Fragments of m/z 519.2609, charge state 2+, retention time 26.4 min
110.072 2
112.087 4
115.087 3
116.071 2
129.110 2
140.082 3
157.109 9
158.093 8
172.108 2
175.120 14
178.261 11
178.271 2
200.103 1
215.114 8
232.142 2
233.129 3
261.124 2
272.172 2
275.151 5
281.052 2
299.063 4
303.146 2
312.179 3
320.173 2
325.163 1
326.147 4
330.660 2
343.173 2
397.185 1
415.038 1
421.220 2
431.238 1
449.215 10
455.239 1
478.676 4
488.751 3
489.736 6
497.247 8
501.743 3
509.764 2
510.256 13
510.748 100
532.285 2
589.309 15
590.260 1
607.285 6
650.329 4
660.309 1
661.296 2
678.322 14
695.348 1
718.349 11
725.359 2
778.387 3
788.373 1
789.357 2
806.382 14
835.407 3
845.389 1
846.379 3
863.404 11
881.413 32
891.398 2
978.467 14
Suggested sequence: RYEGTAQGR
Posterior probability: 99%
Formula: C42H68N16O15 | Backbone bonds with an ion: 8 of 8 | Observed mass: 1036.507 Da
Explained peaks:
- imm R-NH3, 112.087
- y1-H2O, 157.109
- y1-NH3, 158.093
- internal AQ-CO, 172.108
- y1, 175.120
- internal AQ, 200.103
- y2-NH3, 215.114
- y2, 232.142
- b2-NH3, 303.146
- b2, 320.173
- b6-H2O++, 330.660
- y3-NH3, 343.173
- a3, 421.220
- y4, 431.238
- b3, 449.215
- precursor-H2O++, 510.256
- precursor-NH3++, 510.748
- y5, 532.285
- y6, 589.309
- b5-NH3, 590.260
- b5, 607.285
- a6, 650.329
- b6-H2O, 660.309
- b6-NH3, 661.296
- b6, 678.322
- y7, 718.349
- a7, 778.387
- b7-H2O, 788.373
- b7-NH3, 789.357
- b7, 806.382
- a8, 835.407
- b8-H2O, 845.389
- b8-NH3, 846.379
- b8, 863.404
- y8, 881.413

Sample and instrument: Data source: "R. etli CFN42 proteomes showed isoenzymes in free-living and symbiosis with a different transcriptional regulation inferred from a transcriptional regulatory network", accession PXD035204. The sample was sourced from Rhizobium etli CFN 42. Sample conditions: strain: CFN42; material: free-living cells; setting: free-living culture; time: 6 h growth; medium: minimal medium with ammonium chloride and succinate. Proteins were digested with trypsin. Instrument used: LTQ. Fragmentation used: HCD.